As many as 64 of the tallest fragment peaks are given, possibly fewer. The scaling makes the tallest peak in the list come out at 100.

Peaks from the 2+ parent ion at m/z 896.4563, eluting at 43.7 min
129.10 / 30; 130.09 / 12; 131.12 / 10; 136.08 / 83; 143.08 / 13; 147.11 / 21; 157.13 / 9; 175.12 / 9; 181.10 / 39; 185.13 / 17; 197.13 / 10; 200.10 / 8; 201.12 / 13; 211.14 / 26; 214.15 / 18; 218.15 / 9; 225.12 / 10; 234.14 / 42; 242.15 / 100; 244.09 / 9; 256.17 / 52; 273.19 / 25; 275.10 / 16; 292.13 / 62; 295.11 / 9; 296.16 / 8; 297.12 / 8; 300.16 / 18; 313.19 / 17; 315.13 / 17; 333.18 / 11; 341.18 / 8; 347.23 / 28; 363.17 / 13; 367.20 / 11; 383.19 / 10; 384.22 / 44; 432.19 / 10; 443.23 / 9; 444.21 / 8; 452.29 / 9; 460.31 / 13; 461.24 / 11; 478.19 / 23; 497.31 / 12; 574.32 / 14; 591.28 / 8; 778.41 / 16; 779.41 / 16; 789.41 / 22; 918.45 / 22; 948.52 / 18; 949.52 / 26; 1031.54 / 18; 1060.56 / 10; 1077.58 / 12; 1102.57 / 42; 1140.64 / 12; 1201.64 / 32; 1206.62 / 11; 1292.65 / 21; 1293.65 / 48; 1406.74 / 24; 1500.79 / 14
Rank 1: YQADIVALESQLQDAK
How sure: secure
PTMs: none | Calculated mass: 1790.9050 Da | Cleavages seen: 13 of 15 | Protein: Methyl-accepting chemotaxis protein (VSAL_I2075, B6EI23) | Organism: Aliivibrio salmonicida | Observed mass: 1790.898 Da | Residues the ladder does not order: Y1-Q2, S10-Q11
Peaks accounted for:
129.10 / 30 y1-18; 130.09 / 12 y1-17; 131.12 / 10 none; 136.08 / 83 immonium Y; 143.08 / 13 none; 147.11 / 21 y1; 157.13 / 9 none; 175.12 / 9 none; 181.10 / 39 none; 185.13 / 17 none; 197.13 / 10 none; 200.10 / 8 none; 201.12 / 13 y2-17; 211.14 / 26 none; 214.15 / 18 none; 218.15 / 9 y2; 225.12 / 10 none; 234.14 / 42 none; 242.15 / 100 none; 244.09 / 9 none; 256.17 / 52 none; 273.19 / 25 none; 275.10 / 16 b2-17; 292.13 / 62 b2; 295.11 / 9 none; 296.16 / 8 none; 297.12 / 8 none; 300.16 / 18 internal ADI; 313.19 / 17 none; 315.13 / 17 internal QAD; 333.18 / 11 y3; 341.18 / 8 none; 347.23 / 28 none; 363.17 / 13 b3; 367.20 / 11 none; 383.19 / 10 none; 384.22 / 44 none; 432.19 / 10 none; 443.23 / 9 y4-18; 444.21 / 8 y4-17; 452.29 / 9 none; 460.31 / 13 none; 461.24 / 11 y4; 478.19 / 23 b4; 497.31 / 12 none; 574.32 / 14 y5; 591.28 / 8 b5; 778.41 / 16 none; 779.41 / 16 none; 789.41 / 22 y7; 918.45 / 22 y8; 948.52 / 18 none; 949.52 / 26 none; 1031.54 / 18 y9; 1060.56 / 10 none; 1077.58 / 12 none; 1102.57 / 42 y10; 1140.64 / 12 none; 1201.64 / 32 y11; 1206.62 / 11 none; 1292.65 / 21 none; 1293.65 / 48 none; 1406.74 / 24 none; 1500.79 / 14 y14
Probably mixed in: AALQISEQGLSC(cam)ALLSK/2 at m/z 894.98, with 143.08: b2, 234.14: y2, 256.17: b3, 347.23: y3, 384.22: b4, 460.31: y4, 497.31: b5, 778.41: y7, 948.52: y9, 1292.65: y12

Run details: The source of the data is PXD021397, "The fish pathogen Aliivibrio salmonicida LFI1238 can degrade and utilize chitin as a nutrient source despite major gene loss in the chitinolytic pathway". Source organism: Aliivibrio salmonicida LFI1238. The study tests whether the fish pathogen Aliivibrio salmonicida LFI1238 can degrade and use chitin despite gene decay in its chitinolytic pathway. Proteomics was done on cultures grown on beta-chitin as the sole carbon source, split into supernatant, cell pellet and substrate-bound fractions, to detect the chitinase and lytic polysaccharide monooxygenases. The sample: strain: LFI1238; medium: minimal medium with 1% beta-chitin as sole carbon source; time: mid-exponential phase. Protease: trypsin. Instrument and fragmentation method: Q Exactive, HCD.